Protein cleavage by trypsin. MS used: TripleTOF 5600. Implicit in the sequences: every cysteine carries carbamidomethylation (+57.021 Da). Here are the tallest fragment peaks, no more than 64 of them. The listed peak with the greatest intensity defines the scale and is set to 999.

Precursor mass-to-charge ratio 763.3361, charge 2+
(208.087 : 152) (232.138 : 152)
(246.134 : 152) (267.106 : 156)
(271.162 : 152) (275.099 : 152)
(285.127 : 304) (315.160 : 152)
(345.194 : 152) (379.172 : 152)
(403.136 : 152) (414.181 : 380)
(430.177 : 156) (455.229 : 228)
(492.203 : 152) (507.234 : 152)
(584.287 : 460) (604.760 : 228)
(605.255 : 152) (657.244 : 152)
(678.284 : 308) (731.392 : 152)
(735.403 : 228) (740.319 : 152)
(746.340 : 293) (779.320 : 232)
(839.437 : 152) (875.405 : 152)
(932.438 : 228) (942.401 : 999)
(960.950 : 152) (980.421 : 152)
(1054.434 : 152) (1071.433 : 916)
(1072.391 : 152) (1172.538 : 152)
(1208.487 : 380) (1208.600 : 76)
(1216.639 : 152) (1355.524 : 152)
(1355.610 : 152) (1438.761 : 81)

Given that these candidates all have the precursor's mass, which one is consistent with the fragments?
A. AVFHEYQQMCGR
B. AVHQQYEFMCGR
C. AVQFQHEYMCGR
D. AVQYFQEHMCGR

A; AVFHEYQQMCGR.

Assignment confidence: 99%
Annotated peaks: [(232.138, "y2"), (584.287, "b5"), (604.760, "y9^2"), (678.284, "y10^2"), (779.320, "y6"), (875.405, "b7"), (942.401, "y7"), (1071.433, "y8"), (1208.487, "y9")]